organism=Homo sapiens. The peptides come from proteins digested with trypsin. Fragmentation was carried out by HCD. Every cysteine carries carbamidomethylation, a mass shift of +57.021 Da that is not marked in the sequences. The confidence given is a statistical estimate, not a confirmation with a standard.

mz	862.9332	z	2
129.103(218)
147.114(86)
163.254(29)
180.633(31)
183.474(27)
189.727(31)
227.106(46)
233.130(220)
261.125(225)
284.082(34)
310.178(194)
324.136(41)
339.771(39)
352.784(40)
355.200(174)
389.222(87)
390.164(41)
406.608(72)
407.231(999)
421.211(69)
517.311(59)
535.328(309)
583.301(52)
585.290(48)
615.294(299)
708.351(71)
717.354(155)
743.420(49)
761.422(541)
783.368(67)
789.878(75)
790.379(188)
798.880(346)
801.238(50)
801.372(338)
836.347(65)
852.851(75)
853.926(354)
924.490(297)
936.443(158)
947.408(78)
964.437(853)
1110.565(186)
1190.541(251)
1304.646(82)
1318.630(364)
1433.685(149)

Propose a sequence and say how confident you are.
KYEGHWYPEKPYK
P(correct): 99%
Other contenders: none in contention

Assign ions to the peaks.
* 129.103 = y1-H2O
* 147.114 = y1
* 227.106 = internal PE
* 233.130 = internal YP-CO
* 261.125 = internal YP
* 310.178 = y2
* 355.200 = internal PEK
* 389.222 = y3-H2O
* 407.231 = y3
* 421.211 = b3
* 535.328 = y4
* 615.294 = b5
* 708.351 = b11++
* 717.354 = y11++
* 743.420 = y6-H2O
* 761.422 = y6
* 783.368 = b6-H2O
* 789.878 = b12++
* 790.379 = y12-NH3++
* 798.880 = y12++
* 801.372 = b6
* 853.926 = p-H2O++
* 924.490 = y7
* 936.443 = a7
* 947.408 = b7-NH3
* 964.437 = b7
* 1110.565 = y8
* 1190.541 = b9
* 1304.646 = y10
* 1318.630 = b10
* 1433.685 = y11

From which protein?
Protein Tob1 (TOB1, P50616), residues 39 to 51.

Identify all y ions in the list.
y1, y2, y3, y4, y6, y7, y8, y10, y11 and y12.

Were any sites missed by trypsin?
1: after K1.

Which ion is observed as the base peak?
Ion y3 is the peak at m/z 407.231: the last 3 residues (PYK), charge 1+.